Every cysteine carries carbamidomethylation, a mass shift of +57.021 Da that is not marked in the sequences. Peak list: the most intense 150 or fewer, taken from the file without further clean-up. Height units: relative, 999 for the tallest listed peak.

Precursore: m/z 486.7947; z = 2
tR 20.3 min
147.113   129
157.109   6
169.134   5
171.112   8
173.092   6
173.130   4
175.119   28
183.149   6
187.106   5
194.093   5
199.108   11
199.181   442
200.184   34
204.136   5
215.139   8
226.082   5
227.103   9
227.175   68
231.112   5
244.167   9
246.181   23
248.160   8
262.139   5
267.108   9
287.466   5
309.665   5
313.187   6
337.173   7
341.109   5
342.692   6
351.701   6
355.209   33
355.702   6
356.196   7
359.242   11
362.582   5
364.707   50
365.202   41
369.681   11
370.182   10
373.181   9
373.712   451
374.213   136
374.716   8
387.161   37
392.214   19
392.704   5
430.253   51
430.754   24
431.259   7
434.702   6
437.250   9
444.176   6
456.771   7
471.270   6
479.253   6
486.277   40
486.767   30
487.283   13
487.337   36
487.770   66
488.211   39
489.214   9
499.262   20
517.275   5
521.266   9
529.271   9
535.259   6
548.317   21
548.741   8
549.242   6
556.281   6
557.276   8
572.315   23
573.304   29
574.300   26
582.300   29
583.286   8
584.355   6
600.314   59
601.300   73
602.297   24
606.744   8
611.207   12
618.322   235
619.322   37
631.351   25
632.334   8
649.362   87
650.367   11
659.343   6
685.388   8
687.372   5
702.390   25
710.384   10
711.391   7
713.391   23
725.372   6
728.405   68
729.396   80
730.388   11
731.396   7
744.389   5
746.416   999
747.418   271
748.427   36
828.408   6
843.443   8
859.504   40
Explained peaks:
* 147.113 = y1 +K
* 248.160 = y2 +T
* 392.214 = y4 +SG
* 548.317 = y5 +R
* 649.362 = y6 +T
* 746.416 = y7 +P
* 373.712 = y7 2+
* 859.504 = y8 +L
* 430.253 = y8 2+
* 227.175 = b2 +IL
* 631.351 = y6-H2O
* 632.334 = y6-NH3
* 728.405 = y7-H2O
* 729.396 = y7-NH3
* 364.707 = y7-H2O 2+
* 365.202 = y7-NH3 2+
* 199.181 = a2
* 171.112 = int(PT-CO)
* 199.108 = int(PT)
* 355.209 = int(PTR)
* 499.262 = int(PTRSG)
* 600.314 = int(PTRSGT)
* 200.184 = a2 isotope
* 374.213 = y7 2+ isotope
* 374.716 = y7 2+ 2nd isotope
* 430.754 = y8 2+ isotope
* 431.259 = y8 2+ 2nd isotope
* 650.367 = y6 isotope
* 747.418 = y7 isotope
* 748.427 = y7 2nd isotope
What it could be:
1. ILPTRSGTK - 99%
Mods: none | Intensity explained: 72% | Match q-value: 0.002 | Source protein: protein-glutamine gamma-glutamyltransferase (TGM3, F6YMM5)

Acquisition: Sample species: Equus caballus. The proteins had been digested by trypsin. How were the ions fragmented? By HCD.